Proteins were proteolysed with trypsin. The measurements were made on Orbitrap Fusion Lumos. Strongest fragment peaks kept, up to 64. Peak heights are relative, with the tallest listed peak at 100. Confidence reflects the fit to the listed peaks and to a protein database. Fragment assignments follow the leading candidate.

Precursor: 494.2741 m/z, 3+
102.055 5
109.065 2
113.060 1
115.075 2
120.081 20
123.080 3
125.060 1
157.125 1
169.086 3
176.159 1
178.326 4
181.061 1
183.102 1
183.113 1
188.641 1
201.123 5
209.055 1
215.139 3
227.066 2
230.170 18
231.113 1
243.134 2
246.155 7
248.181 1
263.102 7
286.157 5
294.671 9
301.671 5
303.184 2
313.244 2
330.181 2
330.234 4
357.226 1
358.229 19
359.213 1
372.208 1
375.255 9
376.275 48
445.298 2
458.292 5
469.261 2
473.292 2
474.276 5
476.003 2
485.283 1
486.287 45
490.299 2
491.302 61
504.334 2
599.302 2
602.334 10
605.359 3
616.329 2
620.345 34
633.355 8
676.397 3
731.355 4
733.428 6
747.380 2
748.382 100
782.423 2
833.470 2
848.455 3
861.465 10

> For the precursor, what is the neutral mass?
1479.800 Da, from (m/z − 1.00728) × 3.

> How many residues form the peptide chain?
8 residues in total.

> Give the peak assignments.
376.275 y1 +K(+229.16), 188.641 y1++, 491.302 y2 +N(+0.98), 246.155 y2++, 620.345 y3 +E, 733.428 y4 +L, 848.455 y5 +D, 358.229 b1 +(+229.16)-Q, 486.287 b2 +Q, 633.355 b3 +F, 748.382 b4 +D, 861.465 b5 +L, 473.292 y2-H2O, 474.276 y2-NH3, 602.334 y3-H2O, 301.671 y3-H2O++, 469.261 b2-NH3, 616.329 b3-NH3, 731.355 b4-NH3, 330.234 a1, 458.292 a2, 605.359 a3, 833.470 a5, 215.139 int. LE-CO, 243.134 int. LE, 263.102 int. FD, 102.055 E immonium, 120.081 F immonium, 230.170 intact tag

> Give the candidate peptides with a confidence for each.
* (+229.16)-QQFDLEN(+0.98)K(+229.16) (confidence 99%)

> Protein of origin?
Phosphoglucomutase-1 (Pgm1, Q9D0F9), residues 173 to 180.